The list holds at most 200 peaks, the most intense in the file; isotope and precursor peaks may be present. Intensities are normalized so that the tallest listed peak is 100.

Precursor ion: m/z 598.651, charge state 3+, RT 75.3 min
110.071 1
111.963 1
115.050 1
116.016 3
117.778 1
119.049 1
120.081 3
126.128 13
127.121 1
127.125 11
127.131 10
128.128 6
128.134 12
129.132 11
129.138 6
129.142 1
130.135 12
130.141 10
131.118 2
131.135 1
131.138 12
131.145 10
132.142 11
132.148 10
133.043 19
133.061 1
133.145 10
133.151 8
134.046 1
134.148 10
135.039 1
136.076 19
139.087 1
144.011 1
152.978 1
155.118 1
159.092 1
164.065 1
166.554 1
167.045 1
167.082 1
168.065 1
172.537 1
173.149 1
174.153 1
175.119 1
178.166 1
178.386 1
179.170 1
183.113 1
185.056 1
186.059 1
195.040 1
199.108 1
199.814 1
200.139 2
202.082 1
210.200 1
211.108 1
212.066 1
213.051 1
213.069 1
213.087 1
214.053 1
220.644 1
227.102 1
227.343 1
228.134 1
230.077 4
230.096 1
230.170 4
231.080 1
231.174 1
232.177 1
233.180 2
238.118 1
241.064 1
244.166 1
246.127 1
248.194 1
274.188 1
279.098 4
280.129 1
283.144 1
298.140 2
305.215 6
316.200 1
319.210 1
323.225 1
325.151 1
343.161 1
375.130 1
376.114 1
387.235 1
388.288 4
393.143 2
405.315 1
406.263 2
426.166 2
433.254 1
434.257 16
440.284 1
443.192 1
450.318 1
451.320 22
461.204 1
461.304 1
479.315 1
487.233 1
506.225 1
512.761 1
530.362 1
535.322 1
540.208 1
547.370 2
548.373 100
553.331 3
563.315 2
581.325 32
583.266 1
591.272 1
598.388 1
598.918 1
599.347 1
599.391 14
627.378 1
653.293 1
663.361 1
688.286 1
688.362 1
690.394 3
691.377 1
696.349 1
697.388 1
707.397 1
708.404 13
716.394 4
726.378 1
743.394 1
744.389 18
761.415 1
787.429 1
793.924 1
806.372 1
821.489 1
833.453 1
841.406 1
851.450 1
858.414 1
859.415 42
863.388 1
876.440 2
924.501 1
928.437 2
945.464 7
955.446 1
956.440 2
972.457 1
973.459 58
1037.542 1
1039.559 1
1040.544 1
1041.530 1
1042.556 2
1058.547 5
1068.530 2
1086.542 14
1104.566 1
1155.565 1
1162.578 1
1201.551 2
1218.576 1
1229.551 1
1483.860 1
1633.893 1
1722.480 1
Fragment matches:
mz,ion
451.320,y1
548.373,y2
708.404,y3
821.489,y4
434.257,b1
581.325,b2
744.389,b3
859.415,b4
973.459,b5
1086.542,b6
530.362,y2-H2O
690.394,y3-H2O
691.377,y3-NH3
563.315,b2-H2O
726.378,b3-H2O
841.406,b4-H2O
955.446,b5-H2O
956.440,b5-NH3
1068.530,b6-H2O
1229.551,b7-NH3
406.263,a1
553.331,a2
716.394,a3
945.464,a5
1058.547,a6
200.139,internal-NL-CO
202.082,internal-DN-CO
228.134,internal-NL
230.077,internal-DN
279.098,internal-YD
343.161,internal-DNL
393.143,internal-YDN
426.166,internal-FYD
506.225,internal-YDNL
540.208,internal-FYDN
120.081,imm. F
133.043,imm. C(cam)
136.076,imm. Y
305.215,whole tag
126.128,reporter ion
127.121,reporter ion
127.125,reporter ion
127.131,reporter ion
128.128,reporter ion
128.134,reporter ion
129.132,reporter ion
129.138,reporter ion
129.142,reporter ion
130.135,reporter ion
130.141,reporter ion
131.135,reporter ion
131.138,reporter ion
131.145,reporter ion
132.142,reporter ion
132.148,reporter ion
133.145,reporter ion
133.151,reporter ion
134.148,reporter ion
231.080,internal-DN isotope
Best hit: (+304.21)-EFYDNLC(+57.02)PK(+304.21)
Est. probability: 99%
Modified residues: a TMTpro tag on the N-terminus, carbamidomethylation on C7 and a TMTpro tag on K9 | Formula: C69[13C]14H126N14[15N]4O23S | Calculated mass: 1792.9315 Da | Share of listed intensity explained: 88% | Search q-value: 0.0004 | Species: Rattus norvegicus

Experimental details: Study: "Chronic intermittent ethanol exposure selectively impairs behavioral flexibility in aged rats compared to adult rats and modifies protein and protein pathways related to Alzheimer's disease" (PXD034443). The sample analysed here came from Rattus norvegicus. Sample conditions: material: hippocampus; time: young adult (8 weeks old at start); tmt mix: ethanol gavage and water gavage rats; fraction: 1. Cleaved with trypsin. The data come from Q Exactive HF.